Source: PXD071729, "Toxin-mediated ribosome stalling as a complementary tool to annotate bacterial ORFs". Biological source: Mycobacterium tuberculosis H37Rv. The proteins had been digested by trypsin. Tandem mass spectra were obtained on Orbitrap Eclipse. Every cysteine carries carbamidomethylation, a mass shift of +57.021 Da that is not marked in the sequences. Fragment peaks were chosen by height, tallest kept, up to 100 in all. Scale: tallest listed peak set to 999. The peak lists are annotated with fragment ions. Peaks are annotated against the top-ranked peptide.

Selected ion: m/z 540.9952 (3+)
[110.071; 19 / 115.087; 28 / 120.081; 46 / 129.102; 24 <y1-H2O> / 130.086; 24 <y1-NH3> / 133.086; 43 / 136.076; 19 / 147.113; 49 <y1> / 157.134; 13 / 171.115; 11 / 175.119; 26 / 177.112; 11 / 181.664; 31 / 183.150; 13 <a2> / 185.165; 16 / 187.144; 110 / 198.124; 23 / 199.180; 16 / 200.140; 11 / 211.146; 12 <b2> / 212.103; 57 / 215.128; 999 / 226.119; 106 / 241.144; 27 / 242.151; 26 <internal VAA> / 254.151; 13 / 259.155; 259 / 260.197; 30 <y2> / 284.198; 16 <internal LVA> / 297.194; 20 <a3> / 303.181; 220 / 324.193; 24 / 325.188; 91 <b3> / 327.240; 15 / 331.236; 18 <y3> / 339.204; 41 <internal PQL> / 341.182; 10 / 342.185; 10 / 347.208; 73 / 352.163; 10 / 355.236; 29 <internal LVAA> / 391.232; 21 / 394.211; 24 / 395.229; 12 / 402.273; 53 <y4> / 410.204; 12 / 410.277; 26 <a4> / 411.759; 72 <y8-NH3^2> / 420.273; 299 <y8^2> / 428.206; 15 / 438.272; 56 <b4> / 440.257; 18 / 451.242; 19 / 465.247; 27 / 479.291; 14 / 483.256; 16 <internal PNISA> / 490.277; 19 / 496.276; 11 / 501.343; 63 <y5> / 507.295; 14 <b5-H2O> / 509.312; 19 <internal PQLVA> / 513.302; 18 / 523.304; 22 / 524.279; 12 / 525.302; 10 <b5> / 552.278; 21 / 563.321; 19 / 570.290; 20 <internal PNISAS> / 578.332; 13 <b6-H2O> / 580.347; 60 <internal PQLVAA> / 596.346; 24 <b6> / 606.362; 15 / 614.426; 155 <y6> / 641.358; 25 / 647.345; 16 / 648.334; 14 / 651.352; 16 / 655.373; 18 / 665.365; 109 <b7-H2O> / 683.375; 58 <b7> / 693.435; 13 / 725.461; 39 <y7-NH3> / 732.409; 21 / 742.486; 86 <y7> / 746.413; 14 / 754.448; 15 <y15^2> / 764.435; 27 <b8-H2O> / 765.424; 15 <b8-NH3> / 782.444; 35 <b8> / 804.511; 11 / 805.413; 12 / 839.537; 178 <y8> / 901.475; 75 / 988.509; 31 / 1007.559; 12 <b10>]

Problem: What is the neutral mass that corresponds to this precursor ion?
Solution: It is 1619.964 Da, since (m/z − 1.00728) × 3 gives that value.

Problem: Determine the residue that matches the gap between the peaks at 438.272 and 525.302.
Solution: The spacing comes out at 87.030. That corresponds to serine (S), residue mass 87.032.

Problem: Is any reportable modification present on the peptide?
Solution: None.

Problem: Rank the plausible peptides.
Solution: LPNISASVPQLVAAIK
Est. probability: 99%

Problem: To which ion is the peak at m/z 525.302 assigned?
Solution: For m/z 525.302, the assignment is b5: the first 5 residues (LPNIS), charge 1+.

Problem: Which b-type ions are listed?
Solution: b2, b3, b4, b5, b6, b7, b8 and b10.